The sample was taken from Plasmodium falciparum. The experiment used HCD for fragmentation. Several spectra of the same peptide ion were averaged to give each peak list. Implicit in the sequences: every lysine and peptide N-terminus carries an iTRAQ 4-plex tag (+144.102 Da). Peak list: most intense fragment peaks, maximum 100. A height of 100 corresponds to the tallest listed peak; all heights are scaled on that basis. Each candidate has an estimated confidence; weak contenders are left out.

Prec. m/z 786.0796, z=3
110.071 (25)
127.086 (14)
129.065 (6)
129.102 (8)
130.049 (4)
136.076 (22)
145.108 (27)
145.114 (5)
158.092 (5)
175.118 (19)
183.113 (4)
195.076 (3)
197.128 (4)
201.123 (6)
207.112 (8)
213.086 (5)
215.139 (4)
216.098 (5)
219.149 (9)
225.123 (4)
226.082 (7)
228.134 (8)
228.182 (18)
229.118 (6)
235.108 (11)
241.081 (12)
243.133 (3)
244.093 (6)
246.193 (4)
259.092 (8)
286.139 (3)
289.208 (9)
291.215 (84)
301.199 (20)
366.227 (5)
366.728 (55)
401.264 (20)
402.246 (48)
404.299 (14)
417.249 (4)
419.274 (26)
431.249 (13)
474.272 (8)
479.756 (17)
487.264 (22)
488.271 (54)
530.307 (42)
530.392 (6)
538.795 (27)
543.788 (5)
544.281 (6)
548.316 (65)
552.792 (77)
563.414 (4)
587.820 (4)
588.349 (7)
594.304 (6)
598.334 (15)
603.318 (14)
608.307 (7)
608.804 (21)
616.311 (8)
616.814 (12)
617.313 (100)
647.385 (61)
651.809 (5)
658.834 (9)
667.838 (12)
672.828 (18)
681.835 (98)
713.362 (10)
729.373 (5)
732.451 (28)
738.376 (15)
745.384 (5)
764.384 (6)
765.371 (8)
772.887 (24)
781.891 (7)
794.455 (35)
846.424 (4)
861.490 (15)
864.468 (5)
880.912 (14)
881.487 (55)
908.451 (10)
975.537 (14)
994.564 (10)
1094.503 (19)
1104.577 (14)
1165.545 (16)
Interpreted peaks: y1 = 291.215, y2 = 419.274, y3 = 548.316, y4 = 647.385, y5 = 794.455, y6 = 881.487, y7 = 994.564, b2 = 530.392, b4 = 732.451, b4++ = 366.728, b5 = 861.490, b5++ = 431.249, b6 = 975.537, b6++ = 488.271, b7 = 1104.577, b7++ = 552.792, b8++ = 617.313, b9++ = 681.835, b10++ = 738.376, b11++ = 781.891, y2-H2O = 401.264, y2-NH3 = 402.246, y3-H2O = 530.307, b6-NH3++ = 479.756, b7-H2O++ = 543.788, b7-NH3++ = 544.281, b8-H2O++ = 608.307, b8-NH3++ = 608.804, b9-H2O++ = 672.828, b10-H2O++ = 729.373, b11-H2O++ = 772.887, b12-H2O++ = 846.424, internal-LS-H2O = 183.113, internal-LS = 201.123, internal-SF-CO = 207.112, internal-EL-CO = 215.139, internal-EN-CO = 216.098, internal-EL-H2O = 225.123, internal-EN-H2O = 226.082, internal-VE = 229.118, internal-SF = 235.108, internal-EE-H2O = 241.081, internal-EL = 243.133, internal-EN = 244.093, internal-EE = 259.092, intact tag = 145.108
Match: LKSDENEEELSFVEQK
Confidence: high
PTMs: only the fixed ones; Explained intensity: 72%; Backbone bonds with an ion: 13 of 15; Order taken from the database: L1-K2, S3-D4